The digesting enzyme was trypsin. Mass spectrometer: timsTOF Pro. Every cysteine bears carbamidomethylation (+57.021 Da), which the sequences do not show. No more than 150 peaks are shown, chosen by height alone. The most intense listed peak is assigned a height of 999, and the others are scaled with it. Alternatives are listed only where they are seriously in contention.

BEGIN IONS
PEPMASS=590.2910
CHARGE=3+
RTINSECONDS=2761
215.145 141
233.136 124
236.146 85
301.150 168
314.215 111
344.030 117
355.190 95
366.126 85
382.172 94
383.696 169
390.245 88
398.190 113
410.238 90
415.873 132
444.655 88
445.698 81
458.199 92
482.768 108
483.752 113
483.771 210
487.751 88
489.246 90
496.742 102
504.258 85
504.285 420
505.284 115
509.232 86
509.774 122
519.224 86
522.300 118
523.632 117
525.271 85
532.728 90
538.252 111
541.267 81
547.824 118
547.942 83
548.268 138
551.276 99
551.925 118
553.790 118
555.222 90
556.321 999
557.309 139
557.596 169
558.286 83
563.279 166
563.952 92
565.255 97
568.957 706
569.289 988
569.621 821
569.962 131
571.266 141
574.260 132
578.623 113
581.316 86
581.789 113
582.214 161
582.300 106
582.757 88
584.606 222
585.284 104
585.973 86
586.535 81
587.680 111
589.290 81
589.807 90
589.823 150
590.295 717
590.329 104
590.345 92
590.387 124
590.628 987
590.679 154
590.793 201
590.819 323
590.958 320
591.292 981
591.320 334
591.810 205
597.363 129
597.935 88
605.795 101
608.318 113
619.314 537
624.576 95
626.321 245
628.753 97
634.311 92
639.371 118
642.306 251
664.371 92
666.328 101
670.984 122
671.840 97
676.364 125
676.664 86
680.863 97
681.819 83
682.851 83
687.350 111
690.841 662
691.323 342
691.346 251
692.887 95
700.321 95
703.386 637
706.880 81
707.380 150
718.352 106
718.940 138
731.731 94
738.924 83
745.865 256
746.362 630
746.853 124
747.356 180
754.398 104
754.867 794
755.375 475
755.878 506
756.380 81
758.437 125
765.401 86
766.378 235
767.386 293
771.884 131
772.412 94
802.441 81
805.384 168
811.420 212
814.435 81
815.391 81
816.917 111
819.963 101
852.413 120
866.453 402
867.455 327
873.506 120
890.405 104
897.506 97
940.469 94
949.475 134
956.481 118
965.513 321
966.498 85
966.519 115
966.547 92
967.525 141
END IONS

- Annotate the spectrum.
  390.245	y3 +SRK
504.285	y4 +N
619.314	y5 +D
766.378	y6 +F
383.696	y6²⁺
966.498	y8 +SL
483.752	y8²⁺
541.267	y9²⁺ +D
626.321	y11²⁺ +AV
690.841	y12²⁺ +E
754.867	y13²⁺ +Q
811.420	y14²⁺ +L
890.405	b8
301.150	y5-H2O²⁺
949.475	y8-NH3
581.789	y10-H2O²⁺
745.865	y13-H2O²⁺
746.362	y13-NH3²⁺
571.266	b5-H2O
233.136	a2
568.957	p-CH4SO³⁺
584.606	p-NH3³⁺
505.284	y4 isotope
569.289	p-CH4SO³⁺ isotope
569.621	p-CH4SO³⁺ 2nd isotope
691.346	y12²⁺ isotope
755.375	y13²⁺ isotope
755.878	y13²⁺ 2nd isotope
756.380	y13²⁺ 3rd isotope

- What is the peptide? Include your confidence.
  M[Oxidation]LQEAVDSLFDNSRK
Estimated confidence: confident, 99%

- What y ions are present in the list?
  y3, y4, y5, y6, y8, y9, y11, y12, y13 and y14.

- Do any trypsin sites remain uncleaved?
  Missed cleavages: 1; C-terminal to R14.

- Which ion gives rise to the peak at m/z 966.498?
  Ion: y8. m/z: 966.498. Corresponds to the last 8 residues (SLFDNSRK), charge 1+.

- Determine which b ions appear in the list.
  b8.